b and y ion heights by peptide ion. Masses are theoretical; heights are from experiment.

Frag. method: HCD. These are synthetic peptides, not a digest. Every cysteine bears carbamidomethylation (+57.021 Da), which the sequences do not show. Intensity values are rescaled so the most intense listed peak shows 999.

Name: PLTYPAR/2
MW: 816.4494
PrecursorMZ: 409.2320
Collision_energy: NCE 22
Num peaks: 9
175.119 25 y1
211.144 303 b2
312.192 81 b3
343.209 127 y3
360.706 12 y6 2+
475.255 15 b4
506.272 170 y4
607.320 999 y5
720.404 277 y6

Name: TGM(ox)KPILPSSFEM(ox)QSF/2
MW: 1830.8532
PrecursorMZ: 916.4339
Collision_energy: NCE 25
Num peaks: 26
166.086 43 y1
253.118 47 y2
306.112 82 b3
381.177 96 y3
434.207 100 b4
528.212 125 y4
531.260 18 b5
644.344 218 b6
652.831 68 b12 2+
657.255 30 y5
757.428 999 b7
790.378 76 b14 2+
804.323 28 y6
833.894 96 b15 2+
837.399 24 y14 2+
854.480 33 b8
891.355 18 y7
941.512 54 b9
1028.544 49 b10
1075.440 561 y9
1175.613 74 b11
1188.524 100 y10
1304.656 134 b12
1398.661 39 y12
1451.691 64 b13
1526.756 14 y13

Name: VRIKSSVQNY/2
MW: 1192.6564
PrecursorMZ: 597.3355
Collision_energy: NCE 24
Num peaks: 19
182.081 173 y1
256.177 109 b2
296.124 677 y2
369.261 71 b3
385.748 51 b7 2+
424.183 266 y3
449.777 489 b8 2+
497.356 314 b4
506.799 866 b9 2+
523.251 37 y4
547.801 24 y9 2+
584.388 97 b5
671.420 98 b6
697.315 65 y6
770.488 649 b7
825.410 35 y7
898.547 999 b8
938.494 71 y8
1012.590 43 b9

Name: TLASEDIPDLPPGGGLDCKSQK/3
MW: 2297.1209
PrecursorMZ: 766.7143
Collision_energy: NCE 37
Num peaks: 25
147.113 119 y1
215.139 719 b2
275.171 31 y2
286.176 155 b3
362.203 141 y3
373.208 34 b4
490.298 56 y4
525.256 44 y10 2+
573.782 412 y11 2+
617.278 136 b6
622.309 999 y12 2+
650.329 238 y5
678.851 36 y13 2+
730.362 40 b7
765.356 93 y6
784.891 46 y15 2+
878.440 40 y7
935.461 32 y8
942.441 50 b9
992.483 83 y9
1049.504 256 y10
1146.557 648 y11
1243.610 556 y12
1356.694 28 y13
1568.774 60 y15

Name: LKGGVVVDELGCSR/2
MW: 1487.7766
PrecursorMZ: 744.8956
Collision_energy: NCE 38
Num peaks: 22
175.119 143 y1
242.186 150 b2
262.151 56 y2
299.208 50 b3
356.229 27 b4
422.182 31 y3
455.298 66 b5
479.203 160 y4
554.366 51 b6
592.287 315 y5
653.434 16 b7
688.354 178 y13 2+
721.330 694 y6
768.461 7 b8
836.357 401 y7
897.504 10 b9
935.425 513 y8
1034.494 659 y9
1133.562 101 y10
1190.583 167 y11
1247.605 999 y12
1375.700 21 y13

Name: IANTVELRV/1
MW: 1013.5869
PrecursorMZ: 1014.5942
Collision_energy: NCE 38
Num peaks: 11
185.128 360 b2
274.187 251 y2
299.171 567 b3
387.271 999 y3
400.219 722 b4
499.287 200 b5
516.314 150 y4
615.382 114 y5
628.330 209 b6
716.430 93 y6
897.515 290 b8

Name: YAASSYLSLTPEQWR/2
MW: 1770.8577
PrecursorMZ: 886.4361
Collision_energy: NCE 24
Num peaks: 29
175.119 43 y1
235.108 160 b2
306.145 113 b3
361.198 73 y2
393.177 66 b4
480.209 57 b5
489.257 48 y3
565.304 9 y9 2+
618.299 18 y4
643.272 90 b6
646.835 5 y10 2+
715.352 999 y5
733.867 7 y12 2+
756.356 115 b7
769.386 19 y13 2+
804.904 6 y14 2+
816.400 799 y6
843.388 42 b8
929.484 340 y7
956.472 54 b9
1016.516 857 y8
1057.520 98 b10
1129.600 458 y9
1292.663 201 y10
1379.695 132 y11
1411.674 9 b13
1466.727 88 y12
1537.765 38 y13
1597.753 9 b14

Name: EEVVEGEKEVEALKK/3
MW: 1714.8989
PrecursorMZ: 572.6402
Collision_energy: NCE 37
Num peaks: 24
147.113 668 y1
259.092 693 b2
275.208 730 y2
344.224 22 y6 2+
358.161 176 b3
388.292 175 y3
457.229 20 b4
459.329 353 y4
472.792 291 y8 2+
537.314 52 y9 2+
565.824 847 y10 2+
588.372 354 y5
630.346 999 y11 2+
679.880 898 y12 2+
687.440 300 y6
729.414 387 y13 2+
785.404 60 b14 2+
793.935 38 y14 2+
816.483 446 y7
900.431 64 b8
944.578 246 y8
1073.620 32 y9
1130.642 165 y10
1259.684 131 y11